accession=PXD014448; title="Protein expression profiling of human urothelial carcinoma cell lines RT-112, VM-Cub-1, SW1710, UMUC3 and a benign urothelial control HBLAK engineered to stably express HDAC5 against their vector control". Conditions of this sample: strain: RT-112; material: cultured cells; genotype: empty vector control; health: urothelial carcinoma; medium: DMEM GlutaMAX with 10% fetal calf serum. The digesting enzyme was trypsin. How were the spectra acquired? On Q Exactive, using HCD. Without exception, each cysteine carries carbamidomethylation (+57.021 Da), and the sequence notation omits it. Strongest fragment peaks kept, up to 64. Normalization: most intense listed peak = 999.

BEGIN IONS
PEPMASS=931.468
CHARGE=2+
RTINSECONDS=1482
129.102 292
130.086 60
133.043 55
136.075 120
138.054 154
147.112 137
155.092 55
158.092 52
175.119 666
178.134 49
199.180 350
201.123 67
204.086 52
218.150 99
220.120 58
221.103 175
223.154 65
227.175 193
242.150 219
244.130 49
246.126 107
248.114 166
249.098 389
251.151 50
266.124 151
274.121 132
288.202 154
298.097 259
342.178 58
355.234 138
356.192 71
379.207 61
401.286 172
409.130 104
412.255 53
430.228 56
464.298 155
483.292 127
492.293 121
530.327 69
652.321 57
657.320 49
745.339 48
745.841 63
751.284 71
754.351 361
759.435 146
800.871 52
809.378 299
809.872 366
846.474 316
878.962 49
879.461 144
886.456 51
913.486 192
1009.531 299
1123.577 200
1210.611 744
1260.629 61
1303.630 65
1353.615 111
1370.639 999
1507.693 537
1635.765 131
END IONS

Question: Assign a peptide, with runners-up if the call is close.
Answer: IIQHCSNYSTQELLR (high, 99%)

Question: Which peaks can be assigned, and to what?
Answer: y1 175.119; y2 288.202; y3 401.286; y4 530.327; y6 759.435; y7 846.474; y8 1009.531; y9 1123.577; y10 1210.611; y11 1370.639; y12 1507.693; y12 2+ 754.351; y13 1635.765; b2 227.175; b3 355.234; b4 492.293; b5 652.321; y1-NH3 158.092; y11-NH3 1353.615; y12-H2O 2+ 745.339; y12-NH3 2+ 745.841; y13-H2O 2+ 809.378; y13-NH3 2+ 809.872; a2 199.180; a4 464.298; internal-IQ 242.150; internal-QH 266.124; internal-HC 298.097; internal-IQH 379.207; immonium C(cam) 133.043; immonium Y 136.075

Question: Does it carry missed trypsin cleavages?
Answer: It has none.

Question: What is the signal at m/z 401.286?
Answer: The peak at m/z 401.286 belongs to y3, i.e. the last 3 residues (LLR), charge 1+.